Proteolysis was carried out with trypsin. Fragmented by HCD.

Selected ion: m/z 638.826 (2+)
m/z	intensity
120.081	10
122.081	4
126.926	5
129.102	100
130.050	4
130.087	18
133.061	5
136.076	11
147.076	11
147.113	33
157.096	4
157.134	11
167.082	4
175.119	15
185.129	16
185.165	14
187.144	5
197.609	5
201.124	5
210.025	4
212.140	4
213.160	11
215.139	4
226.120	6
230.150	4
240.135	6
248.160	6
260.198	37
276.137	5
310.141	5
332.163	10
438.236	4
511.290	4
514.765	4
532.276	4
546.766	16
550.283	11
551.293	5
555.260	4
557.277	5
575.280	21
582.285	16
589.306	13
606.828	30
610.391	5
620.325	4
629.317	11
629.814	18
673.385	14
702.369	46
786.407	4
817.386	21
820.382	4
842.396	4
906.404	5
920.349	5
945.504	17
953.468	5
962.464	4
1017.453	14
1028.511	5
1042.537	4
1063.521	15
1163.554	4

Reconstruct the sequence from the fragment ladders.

Precursor record: m/z 638.826 | charge 2+ | neutral mass 1275.637 Da.

Reading from the C-terminal end, the y series starts at water plus a proton (19.018):
y1 147.113: +128.095 = K
y2 260.198: +113.085 = L/I
y? 702.369: +442.171 = a stretch of undetermined residues
y? 817.386: +115.017 = D
y? 1163.554: +346.168 = a stretch of undetermined residues
Interval from the last y ion to the full peptide (MH+): 113.09 = L/I

The b ions, taken from the N-terminus, build up from a proton (1.007):
b2 185.129: +184.122 = a gap that may be A + L/I (this step gives no order)
b3 332.163: +147.034 = M(+15.99)
b5 575.280: +243.117 = a gap that may be D + K, or G + W, or R + S (this step gives no order)
b? 1017.453: +442.173 = a stretch of undetermined residues
MH+ minus water minus the last b ion: 241.18 = a gap that may be K + L/I (this step gives no order)

The complement of y 1163.554 lies 71.03 from b 185.129: A
The complement of y 817.386 lies 128.10 from b 332.163: K

The steps fix LAM[Oxidation]KD[gap 442.173]LK, where a mass stands for residues that they leave open. Leu and Ile weigh the same, so both are written L.

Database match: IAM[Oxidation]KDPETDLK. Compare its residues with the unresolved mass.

442.173: PETD, 442.170 by calculation
Total: 1275.638 Da calculated, 1275.637 Da from the precursor.

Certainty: 99%
Fragment matches:
147.11 → y1+
260.20 → y2+
702.37 → y6+
817.39 → y7+
945.50 → y8+
546.77 → y9++
1163.55 → y10+
582.29 → y10++
185.13 → b2+
332.16 → b3+
575.28 → b5+
1017.45 → b9+
129.10 → y1-H2O+
130.09 → y1-NH3+
514.77 → y9-CH4SO++
550.28 → y10-CH4SO++
511.29 → b5-CH4SO+
557.28 → b5-H2O+
157.13 → a2+
606.83 → prec-CH4SO++
629.81 → prec-H2O++
276.14 → M[Oxidation]K internal